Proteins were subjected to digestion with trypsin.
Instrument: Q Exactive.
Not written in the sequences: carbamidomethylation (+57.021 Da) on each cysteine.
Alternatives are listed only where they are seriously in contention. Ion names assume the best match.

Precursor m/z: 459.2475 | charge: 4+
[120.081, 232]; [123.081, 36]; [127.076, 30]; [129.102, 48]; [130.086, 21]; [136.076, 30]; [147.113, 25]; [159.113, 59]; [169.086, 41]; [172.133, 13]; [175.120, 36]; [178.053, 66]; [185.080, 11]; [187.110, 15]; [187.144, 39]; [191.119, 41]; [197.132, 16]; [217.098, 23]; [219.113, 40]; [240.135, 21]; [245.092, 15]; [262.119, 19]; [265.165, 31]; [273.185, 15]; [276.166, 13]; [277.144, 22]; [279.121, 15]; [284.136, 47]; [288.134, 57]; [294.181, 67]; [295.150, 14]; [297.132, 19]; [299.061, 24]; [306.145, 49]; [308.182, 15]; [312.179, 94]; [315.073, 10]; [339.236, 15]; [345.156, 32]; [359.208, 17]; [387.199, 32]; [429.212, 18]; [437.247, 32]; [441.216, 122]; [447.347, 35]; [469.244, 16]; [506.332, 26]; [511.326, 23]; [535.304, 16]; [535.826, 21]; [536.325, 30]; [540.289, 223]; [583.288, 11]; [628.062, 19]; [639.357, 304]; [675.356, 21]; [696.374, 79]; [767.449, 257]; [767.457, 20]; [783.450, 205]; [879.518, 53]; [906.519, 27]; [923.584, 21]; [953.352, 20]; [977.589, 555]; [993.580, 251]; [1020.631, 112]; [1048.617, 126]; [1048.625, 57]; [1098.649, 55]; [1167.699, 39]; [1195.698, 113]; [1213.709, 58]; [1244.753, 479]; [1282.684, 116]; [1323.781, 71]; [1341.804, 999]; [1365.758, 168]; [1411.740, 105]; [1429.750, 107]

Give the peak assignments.
y1 +R	175.120
y2 +H	312.179
y3 +E	441.216
y4 +V	540.289
y5 +V	639.357
y6 +K	767.449
y7 3+ +L	294.181
y8 +P	977.589
y11 +GTM[Oxidation]	1282.684
y12 +F	1429.750
b2 +FA	219.113
b3 +S	306.145
y2-NH3	295.150
y12-CH4SO	1365.758
y12-H2O	1411.740
b3-H2O	288.134
b4-H2O	387.199
a2	191.119
internal-PLK	339.236
Imm-F	120.081

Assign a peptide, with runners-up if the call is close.
FASVFGTM[Oxidation]PLKVVEHR
Estimated confidence: 99%

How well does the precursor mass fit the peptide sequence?
That is an error of +0.1 ppm, since the calculated m/z is 459.2475.

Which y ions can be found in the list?
y1, y2, y3, y4, y5, y6, y7, y8, y11 and y12.

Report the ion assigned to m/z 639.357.
The identity of the m/z 639.357 peak is y5: the last 5 residues (VVEHR), charge 1+.

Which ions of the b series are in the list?
b2 and b3.